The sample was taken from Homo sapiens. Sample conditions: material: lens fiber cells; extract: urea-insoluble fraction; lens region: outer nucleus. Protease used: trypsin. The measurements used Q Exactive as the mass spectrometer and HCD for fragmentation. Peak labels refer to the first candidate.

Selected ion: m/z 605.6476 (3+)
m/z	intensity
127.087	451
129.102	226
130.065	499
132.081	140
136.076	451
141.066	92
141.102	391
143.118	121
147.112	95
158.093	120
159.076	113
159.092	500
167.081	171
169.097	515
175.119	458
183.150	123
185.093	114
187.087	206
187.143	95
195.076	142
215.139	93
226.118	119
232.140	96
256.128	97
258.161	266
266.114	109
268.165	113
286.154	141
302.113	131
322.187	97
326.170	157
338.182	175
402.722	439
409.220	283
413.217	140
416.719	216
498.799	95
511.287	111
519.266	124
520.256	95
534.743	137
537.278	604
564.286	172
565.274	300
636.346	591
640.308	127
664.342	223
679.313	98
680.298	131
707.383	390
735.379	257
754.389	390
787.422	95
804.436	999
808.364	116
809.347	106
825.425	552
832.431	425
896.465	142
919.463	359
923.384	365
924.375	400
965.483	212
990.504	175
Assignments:
y1-NH3	158.093
y1	175.119
b7++	413.217
y7++	416.719
y10++	564.286
b7	825.425
y7	832.431
b8	896.465
y8	919.463
b9-H2O	965.483
y9	990.504
Top candidate: LM(+15.99)DALKHASNMLGELR, probability 0.35